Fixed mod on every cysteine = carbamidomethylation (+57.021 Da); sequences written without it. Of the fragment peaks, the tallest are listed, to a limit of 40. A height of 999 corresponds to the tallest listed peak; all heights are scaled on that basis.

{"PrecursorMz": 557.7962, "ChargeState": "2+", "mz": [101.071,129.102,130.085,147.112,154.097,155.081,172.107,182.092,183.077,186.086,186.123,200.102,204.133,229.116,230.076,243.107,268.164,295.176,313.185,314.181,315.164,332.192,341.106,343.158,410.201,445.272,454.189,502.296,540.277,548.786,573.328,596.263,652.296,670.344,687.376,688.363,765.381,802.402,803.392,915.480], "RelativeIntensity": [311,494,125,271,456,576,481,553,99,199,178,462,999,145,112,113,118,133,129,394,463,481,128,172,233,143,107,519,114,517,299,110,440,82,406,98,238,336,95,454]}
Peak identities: a1 (101.07); y1-H2O (129.10); y1-NH3 (130.09); y1 (147.11); a2 (172.11); b2-H2O (182.09); b2-NH3 (183.08); internal NA (186.09); y2-H2O (186.12); b2 (200.10); y2 (204.13); internal LD (229.12); internal DN (230.08); internal NAG (243.11); b3-H2O (295.18); b3 (313.19); y3-H2O (314.18); y3-NH3 (315.16); y3 (332.19); internal LDN (343.16); b4-H2O (410.20); y4 (445.27); y5 (502.30); precursor-H2O^2+ (548.79); y6 (573.33); b6-NH3 (596.26); b7-H2O (652.30); y7-NH3 (670.34); y7 (687.38); b8-H2O (765.38); y8 (802.40); y9 (915.48)
Best candidate: QALDNAGLQGK
ID confidence: secure, 99%
Modified residues: none | Monoisotopic mass: 1113.5778 Da | Precursor error: +0.0 ppm | Explained intensity: 86% | Residues whose order the peaks leave open: Q1-A2

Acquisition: Proteins were digested with trypsin. Spectra were acquired on Q Exactive. These are deconvoluted peaks, so an ion of higher charge, the precursor included, can appear at its 1+ m/z.